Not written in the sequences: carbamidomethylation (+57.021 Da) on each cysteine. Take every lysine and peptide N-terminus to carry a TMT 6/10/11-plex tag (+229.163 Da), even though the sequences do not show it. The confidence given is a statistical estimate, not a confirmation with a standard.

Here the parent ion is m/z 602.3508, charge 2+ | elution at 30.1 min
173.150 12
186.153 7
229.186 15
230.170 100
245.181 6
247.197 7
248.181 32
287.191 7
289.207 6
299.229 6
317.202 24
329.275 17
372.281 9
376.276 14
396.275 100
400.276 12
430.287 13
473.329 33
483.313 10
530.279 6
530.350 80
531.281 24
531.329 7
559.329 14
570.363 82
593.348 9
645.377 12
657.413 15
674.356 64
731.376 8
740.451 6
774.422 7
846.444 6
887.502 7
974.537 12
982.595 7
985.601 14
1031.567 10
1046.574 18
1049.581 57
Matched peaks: 230.170 = intact tag; 289.207 = a1; 317.202 = b1; 376.276 = y1; 430.287 = b2; 473.329 = y2; 530.350 = y3; 531.329 = a3; 559.329 = b3; 593.348 = precursor-H2O++; 645.377 = y4; 674.356 = b4; 731.376 = b5; 774.422 = y5; 887.502 = y6
Candidates, best first:
1. SLEDGPK - 99%
Chemical formula: C47[13C]8H92N10[15N]2O17 | Monoisotopic mass: 1202.6912 Da | Share of listed intensity explained: 44% | Bond coverage: 6 of 6 | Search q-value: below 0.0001 | Measured neutral mass: 1202.687 Da | Residues whose order the peaks leave open: none

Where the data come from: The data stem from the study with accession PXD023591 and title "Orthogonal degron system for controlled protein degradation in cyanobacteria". The sample originates from Synechococcus elongatus PCC 7942 = FACHB-805. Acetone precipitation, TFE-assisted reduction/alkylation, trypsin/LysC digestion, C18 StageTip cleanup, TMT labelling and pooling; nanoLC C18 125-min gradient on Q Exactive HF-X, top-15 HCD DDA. Sample conditions: strain: PCC 7942; method: TMT labelling, nanoLC-MS/MS Q Exactive HF-X, HCD DDA; mixed conditions: uninduced, 2 h induced, 4 h induced degron system (3 replicates each). The peptides come from proteins digested with trypsin.